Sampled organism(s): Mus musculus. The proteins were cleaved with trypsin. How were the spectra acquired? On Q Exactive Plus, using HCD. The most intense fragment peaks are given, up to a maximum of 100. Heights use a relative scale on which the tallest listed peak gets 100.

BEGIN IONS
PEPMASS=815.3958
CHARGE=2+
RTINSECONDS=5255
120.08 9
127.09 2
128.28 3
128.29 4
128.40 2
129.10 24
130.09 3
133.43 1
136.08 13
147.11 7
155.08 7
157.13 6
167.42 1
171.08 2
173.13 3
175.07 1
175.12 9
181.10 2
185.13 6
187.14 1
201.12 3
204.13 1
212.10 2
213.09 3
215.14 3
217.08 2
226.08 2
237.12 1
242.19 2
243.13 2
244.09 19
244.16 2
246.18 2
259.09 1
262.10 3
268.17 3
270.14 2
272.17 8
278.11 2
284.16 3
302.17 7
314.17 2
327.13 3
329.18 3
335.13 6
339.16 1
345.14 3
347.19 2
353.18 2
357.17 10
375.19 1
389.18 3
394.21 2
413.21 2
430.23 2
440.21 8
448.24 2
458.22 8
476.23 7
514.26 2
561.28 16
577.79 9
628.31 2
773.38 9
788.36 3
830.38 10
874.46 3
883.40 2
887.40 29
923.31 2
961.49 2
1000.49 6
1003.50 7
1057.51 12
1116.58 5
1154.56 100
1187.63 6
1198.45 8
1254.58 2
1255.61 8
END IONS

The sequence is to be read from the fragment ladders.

Since the precursor at m/z 815.3958 has charge 2+, its neutral mass is 1628.777 Da.

With water plus a proton (19.018) as the starting point, the y ladder from the C-terminus reads:
y1 175.12: +156.10 = R
y2 272.17: +97.05 = P
y 561.28: +289.11 = an unassigned stretch
y 830.38: +269.10 = an unassigned stretch
y 887.40: +57.02 = G
y 1000.49: +113.09 = L/I
y 1057.51: +57.02 = G
y 1154.56: +97.05 = P
y 1255.61: +101.05 = T
Final y -> MH+: 374.17 = an unassigned stretch

b ladder from the N-terminus, baseline proton = 1.007:
b2 175.07: +174.06 = maybe S + S
b3 262.10: +87.03 = S
b4 375.19: +113.09 = L/I
b5 476.23: +101.04 = T

Putting the steps together: [gap 174.06]SLTPGLG[gap 269.10][gap 289.11]PR. This is not a full sequence. Each L may be isoleucine.

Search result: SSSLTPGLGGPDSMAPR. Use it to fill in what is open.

Gap 174.06 -> SS (174.064)
Gap 269.10 -> GPD (269.101)
Gap 289.11 -> SMA (289.110)
Total: 1628.783 Da calculated, 1628.777 Da from the precursor.

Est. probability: 0.99
Marked peaks: 175.12: y1 +R, 272.17: y2 +P, 561.28: y5 +SMA, 830.38: y8 +GPD, 887.40: y9 +G, 1000.49: y10 +L, 1057.51: y11 +G, 1154.56: y12 +P, 577.79: y12(2+), 1255.61: y13 +T, 628.31: y13(2+), 175.07: b2 +SS, 262.10: b3 +S, 375.19: b4 +L, 476.23: b5 +T, 244.09: b3-H2O, 357.17: b4-H2O, 458.22: b5-H2O, 347.19: a4, 448.24: a5, 127.09: PG-CO internal, 155.08: PG internal, 173.13: SL-CO internal, 187.14: LT-CO internal, 201.12: SL internal, 212.10: GGP internal, 213.09: PD internal, 215.14: LT internal, 268.17: PGL internal, 284.16: SLT-H2O internal, 302.17: SLT internal, 327.13: GGPD internal